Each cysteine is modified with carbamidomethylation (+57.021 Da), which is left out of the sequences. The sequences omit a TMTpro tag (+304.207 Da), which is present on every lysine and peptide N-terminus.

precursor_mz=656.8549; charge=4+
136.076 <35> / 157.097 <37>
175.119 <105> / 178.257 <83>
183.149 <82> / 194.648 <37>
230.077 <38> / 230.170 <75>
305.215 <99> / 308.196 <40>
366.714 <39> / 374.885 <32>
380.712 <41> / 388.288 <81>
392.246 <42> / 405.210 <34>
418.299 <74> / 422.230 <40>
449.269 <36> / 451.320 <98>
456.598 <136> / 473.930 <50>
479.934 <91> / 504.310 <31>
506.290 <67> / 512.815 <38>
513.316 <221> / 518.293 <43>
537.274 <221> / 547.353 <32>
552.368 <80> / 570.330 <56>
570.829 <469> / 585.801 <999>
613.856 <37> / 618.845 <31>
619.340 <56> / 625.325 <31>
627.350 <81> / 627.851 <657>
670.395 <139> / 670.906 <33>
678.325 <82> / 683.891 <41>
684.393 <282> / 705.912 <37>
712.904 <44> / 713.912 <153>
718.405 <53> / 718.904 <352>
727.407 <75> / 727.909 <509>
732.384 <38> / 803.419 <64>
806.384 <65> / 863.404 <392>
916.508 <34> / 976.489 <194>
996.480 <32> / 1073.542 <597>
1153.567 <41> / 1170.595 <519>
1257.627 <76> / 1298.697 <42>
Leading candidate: SGGSKDNLSPPLGQCLTER, 99%
Mods: only the fixed ones; Chemical formula: C98[13C]14H188N28[15N]4O37S; Monoisotopic mass: 2623.3885 Da; Error: +0.8 ppm; Matched intensity: 74%; Backbone bonds with an ion: 16 of 18; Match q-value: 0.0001; From protein: Prothrombin (F2, P19221); Taxon: Mus musculus; Measured neutral mass: 2623.390 Da; Residues whose order the peaks leave open: S4-K5, T17-E18
Matched peaks: 175.119 -> y1; 405.210 -> y3; 518.293 -> y4; 678.325 -> y5; 806.384 -> y6; 863.404 -> y7; 976.489 -> y8; 1073.542 -> y9; 537.274 -> y9++; 1170.595 -> y10; 585.801 -> y10++; 1257.627 -> y11; 392.246 -> b1; 449.269 -> b2; 506.290 -> b3; 513.316 -> b5++; 570.829 -> b6++; 627.851 -> b7++; 684.393 -> b8++; 727.909 -> b9++; 1153.567 -> y10-NH3; 504.310 -> b5-H2O++; 618.845 -> b7-H2O++; 619.340 -> b7-NH3++; 718.904 -> b9-H2O++; 230.077 -> internal DN; 308.196 -> internal PPL; 305.215 -> whole tag

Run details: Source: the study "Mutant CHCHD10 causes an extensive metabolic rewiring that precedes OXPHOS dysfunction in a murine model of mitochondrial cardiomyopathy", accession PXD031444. The sample analysed here came from Mus musculus. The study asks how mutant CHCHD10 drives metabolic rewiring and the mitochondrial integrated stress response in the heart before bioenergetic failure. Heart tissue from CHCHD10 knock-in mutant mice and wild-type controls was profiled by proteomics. Experimental condition: material: heart. The protease used was trypsin. Peptides were fragmented with HCD and the spectra were recorded on Orbitrap Fusion Lumos.